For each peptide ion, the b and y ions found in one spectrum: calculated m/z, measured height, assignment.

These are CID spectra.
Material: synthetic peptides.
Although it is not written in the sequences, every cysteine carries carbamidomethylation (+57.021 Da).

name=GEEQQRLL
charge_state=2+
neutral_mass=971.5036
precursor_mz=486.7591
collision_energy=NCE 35
mass  Intensity  Annotation
421.212  100  b7²⁺
401.287  28  y3
529.346  24  y4
728.332  23  b6
841.416  21  b7
657.404  20  y5
393.727  15  y6²⁺
786.447  14  y6
245.186  13  y2
187.071  12  b2
572.231  9  b5
364.670  8  b6²⁺
444.173  8  b4
316.114  7  b3
329.206  1  y5²⁺

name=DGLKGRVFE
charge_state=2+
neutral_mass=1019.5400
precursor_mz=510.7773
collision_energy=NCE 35
mass  Intensity  Annotation
453.264  100  y8²⁺
607.320  34  y5
735.415  17  y6
368.211  12  y6²⁺
437.251  7  b8²⁺
424.753  5  y7²⁺
295.129  4  y2
286.140  2  b3
726.426  2  b7
314.182  1  b6²⁺
414.235  1  b4
550.298  1  y4
627.357  1  b6
873.494  1  b8

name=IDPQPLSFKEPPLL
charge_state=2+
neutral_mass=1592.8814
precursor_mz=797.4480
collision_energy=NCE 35
mass  Intensity  Annotation
683.392  100  y12²⁺
1140.666  46  y10
731.901  21  b13²⁺
439.292  13  y4
930.529  9  y8
1155.604  9  b10
675.359  8  b12²⁺
740.906  8  y13²⁺
843.497  7  y7
696.429  6  y6
751.398  6  b7
454.230  4  b4
664.366  4  b6
898.467  4  b8
570.837  3  y10²⁺
326.171  2  b3
342.239  2  y3
551.282  2  b5
626.832  2  b11²⁺
634.866  2  y11²⁺
1026.562  2  b9
1043.614  2  y9
1252.657  2  b11
1268.725  2  y11
1349.710  2  b12
568.334  1  y5
1365.778  1  y12

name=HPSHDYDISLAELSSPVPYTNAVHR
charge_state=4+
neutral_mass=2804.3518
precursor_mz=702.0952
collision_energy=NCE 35
mass  Intensity  Annotation
664.341  100  y12²⁺
683.307  92  b12²⁺
618.786  73  b11²⁺
785.405  73  y14²⁺
739.849  70  b13²⁺
620.825  60  y11²⁺
820.923  56  y15²⁺
720.883  52  y13²⁺
783.365  51  b14²⁺
574.237  49  b5
577.309  29  y10²⁺
583.267  22  b10²⁺
652.018  19  y18³⁺
690.360  18  y19³⁺
526.725  15  b9²⁺
389.181  14  b10³⁺
585.313  13  y16³⁺
479.249  10  y8²⁺
616.964  10  b17³⁺
832.068  10  b23³⁺
877.465  10  y16²⁺
920.981  10  y17²⁺
957.490  10  y8
528.783  9  y9²⁺
826.881  8  b15²⁺
483.209  7  b8²⁺
583.941  7  b16³⁺
596.326  7  y5
649.315  7  b18³⁺
857.754  7  y23³⁺
875.408  7  b16²⁺
965.411  7  b8
426.667  6  b7²⁺
455.874  6  b12³⁺
614.323  6  y17³⁺
1035.037  6  y19²⁺
443.230  5  y12³⁺
459.210  5  b4
860.437  5  y7
890.105  5  y24³⁺
233.130  4  y6³⁺
412.860  4  b11³⁺
482.283  4  y4
551.590  4  b15³⁺
737.300  4  b6
799.045  4  b22³⁺
828.743  4  y22³⁺
852.327  4  b7
1052.443  4  b9
312.178  3  y2
414.219  3  y11³⁺
480.925  3  y13³⁺
522.579  3  b14³⁺
744.715  3  y20³⁺
924.942  3  b17²⁺
977.523  3  y18²⁺
1165.527  3  b10
352.858  2  y9³⁺
369.154  2  b6²⁺
385.209  2  y10³⁺
411.246  2  y3
430.722  2  y7²⁺
493.569  2  b13³⁺
547.618  2  y15³⁺
775.366  2  b21³⁺
1055.000  2  b19²⁺
1105.524  2  b20²⁺
1153.611  2  y10
230.109  1  b4²⁺
246.438  1  b6³⁺
349.191  1  y6²⁺
973.468  1  b18²⁺
1056.558  1  y9
1174.082  1  y21²⁺

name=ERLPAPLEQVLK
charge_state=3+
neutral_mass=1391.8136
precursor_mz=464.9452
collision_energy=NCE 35
mass  Intensity  Annotation
413.755  100  y7²⁺
567.325  45  b5
389.235  15  b7²⁺
616.366  15  y5
623.861  14  b11²⁺
826.503  11  y7
332.692  10  b6²⁺
729.451  8  y6
453.756  5  b8²⁺
284.166  4  b5²⁺
399.235  3  b3
487.324  3  y4
147.113  2  y1
248.648  2  b4²⁺
260.197  2  y2
517.785  2  b9²⁺

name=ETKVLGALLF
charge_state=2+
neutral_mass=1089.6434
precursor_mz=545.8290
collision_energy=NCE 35
mass  Intensity  Annotation
463.292  100  y4
812.488  61  b8
392.254  54  y3
279.170  52  y2
520.313  39  y5
925.572  39  b9
166.086  32  y1
406.747  20  b8²⁺
571.345  20  b5
699.404  20  b7
633.397  18  y6
458.261  9  b4
860.560  9  y8
732.465  7  y7
359.193  4  b3
231.098  3  b2
628.366  2  b6